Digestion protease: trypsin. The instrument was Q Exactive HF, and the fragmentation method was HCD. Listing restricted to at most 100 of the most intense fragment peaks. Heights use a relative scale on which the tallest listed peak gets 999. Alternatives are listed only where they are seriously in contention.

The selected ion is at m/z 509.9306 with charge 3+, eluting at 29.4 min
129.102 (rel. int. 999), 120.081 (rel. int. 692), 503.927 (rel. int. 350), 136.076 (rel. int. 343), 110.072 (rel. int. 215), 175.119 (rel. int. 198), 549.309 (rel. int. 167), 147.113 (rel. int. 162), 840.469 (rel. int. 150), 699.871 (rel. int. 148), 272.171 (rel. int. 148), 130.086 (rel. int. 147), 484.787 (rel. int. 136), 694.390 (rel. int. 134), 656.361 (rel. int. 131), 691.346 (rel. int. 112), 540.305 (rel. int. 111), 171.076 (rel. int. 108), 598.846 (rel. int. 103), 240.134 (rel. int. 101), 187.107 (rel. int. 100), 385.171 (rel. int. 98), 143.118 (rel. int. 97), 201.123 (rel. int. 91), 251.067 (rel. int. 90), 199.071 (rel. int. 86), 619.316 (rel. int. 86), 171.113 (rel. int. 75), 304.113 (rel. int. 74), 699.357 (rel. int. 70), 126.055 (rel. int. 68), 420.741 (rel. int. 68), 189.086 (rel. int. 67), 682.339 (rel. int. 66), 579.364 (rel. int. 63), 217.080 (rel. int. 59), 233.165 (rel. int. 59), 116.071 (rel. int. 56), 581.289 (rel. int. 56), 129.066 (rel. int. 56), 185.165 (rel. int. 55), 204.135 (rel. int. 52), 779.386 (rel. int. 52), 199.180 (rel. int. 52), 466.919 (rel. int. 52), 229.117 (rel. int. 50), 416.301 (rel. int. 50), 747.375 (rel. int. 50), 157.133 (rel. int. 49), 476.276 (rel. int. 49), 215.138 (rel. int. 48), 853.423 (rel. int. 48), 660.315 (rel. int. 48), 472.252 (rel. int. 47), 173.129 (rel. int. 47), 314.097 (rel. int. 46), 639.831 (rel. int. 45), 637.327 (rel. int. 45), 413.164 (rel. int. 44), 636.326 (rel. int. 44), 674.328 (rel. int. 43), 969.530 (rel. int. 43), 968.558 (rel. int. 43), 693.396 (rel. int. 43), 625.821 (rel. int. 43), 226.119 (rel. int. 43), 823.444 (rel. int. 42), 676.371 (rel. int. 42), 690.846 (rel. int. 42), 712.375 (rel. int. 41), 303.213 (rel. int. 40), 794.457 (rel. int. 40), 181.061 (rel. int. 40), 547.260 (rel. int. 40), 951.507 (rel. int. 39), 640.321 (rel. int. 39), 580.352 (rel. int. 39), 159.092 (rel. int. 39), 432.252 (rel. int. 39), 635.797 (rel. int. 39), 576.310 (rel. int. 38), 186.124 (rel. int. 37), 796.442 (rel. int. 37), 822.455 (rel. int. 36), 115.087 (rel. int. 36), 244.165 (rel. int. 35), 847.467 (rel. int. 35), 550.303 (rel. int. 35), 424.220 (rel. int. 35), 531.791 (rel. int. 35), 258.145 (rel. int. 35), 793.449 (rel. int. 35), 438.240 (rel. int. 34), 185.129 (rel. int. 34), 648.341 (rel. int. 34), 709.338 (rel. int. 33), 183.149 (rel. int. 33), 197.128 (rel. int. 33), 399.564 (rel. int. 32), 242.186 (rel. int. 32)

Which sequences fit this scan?
ESDVEKFLRGYGK, almost certain

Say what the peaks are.
y1: 147.113
y2: 204.135
y4: 424.220
y6: 693.396
y7: 840.469
y7(2+): 420.741
y8: 968.558
y8(2+): 484.787
y9(2+): 549.309
y10(2+): 598.846
y10(3+): 399.564
y11(2+): 656.361
y12(2+): 699.871
y12(3+): 466.919
b2: 217.080
b10(2+): 581.289
b12(2+): 691.346
y1-H2O: 129.102
y1-NH3: 130.086
y2-H2O: 186.124
y2-NH3: 187.107
y6-NH3: 676.371
y7-NH3: 823.444
y8-NH3(2+): 476.276
y9-H2O(2+): 540.305
b2-H2O: 199.071
b3-H2O: 314.097
b4-H2O: 413.164
b12-H2O(2+): 682.339
a2: 189.086
a3: 304.113
precursor-H2O(3+): 503.927
int. VE-CO: 201.123
int. VE: 229.117
int. EK-H2O: 240.134
int. EK: 258.145
imm. F: 120.081
imm. Y: 136.076